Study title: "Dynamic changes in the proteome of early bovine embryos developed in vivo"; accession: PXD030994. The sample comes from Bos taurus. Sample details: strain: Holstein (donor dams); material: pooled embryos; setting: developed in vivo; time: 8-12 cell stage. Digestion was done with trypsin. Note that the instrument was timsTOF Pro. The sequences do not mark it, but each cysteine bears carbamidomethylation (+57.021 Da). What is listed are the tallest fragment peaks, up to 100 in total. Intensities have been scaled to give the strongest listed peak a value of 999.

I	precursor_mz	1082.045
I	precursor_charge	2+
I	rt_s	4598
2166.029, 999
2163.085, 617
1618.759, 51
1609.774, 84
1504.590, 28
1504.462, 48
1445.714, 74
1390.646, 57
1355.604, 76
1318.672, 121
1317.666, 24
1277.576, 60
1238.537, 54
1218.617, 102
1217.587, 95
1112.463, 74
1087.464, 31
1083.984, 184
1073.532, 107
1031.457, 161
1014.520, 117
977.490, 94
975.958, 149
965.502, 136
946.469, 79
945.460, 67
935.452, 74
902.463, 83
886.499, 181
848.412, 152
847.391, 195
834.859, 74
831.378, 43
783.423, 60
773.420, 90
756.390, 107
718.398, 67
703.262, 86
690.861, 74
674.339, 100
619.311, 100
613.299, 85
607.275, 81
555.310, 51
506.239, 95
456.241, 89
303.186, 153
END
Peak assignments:
773.420 → y6+
886.499 → y7+
1217.587 → y10+
1445.714 → y12+
975.958 → y16++
456.241 → b4+
555.310 → b5+
946.469 → b8+
1277.576 → b11+
1390.646 → b12+
756.390 → y6-NH3+
1073.532 → precursor-NH3++
Sequences that fit:
1) LVNEVYEVDDTIQTLQQR, 0.90
Chemical formula: C93H151N25O34 | Intensity explained: 20% | Cleavages seen: 7 of 17 | Measured neutral mass: 2162.075 Da | Order taken from the database: L1-V2, N3-E4, E7-V8, D9-T11, Q13-R18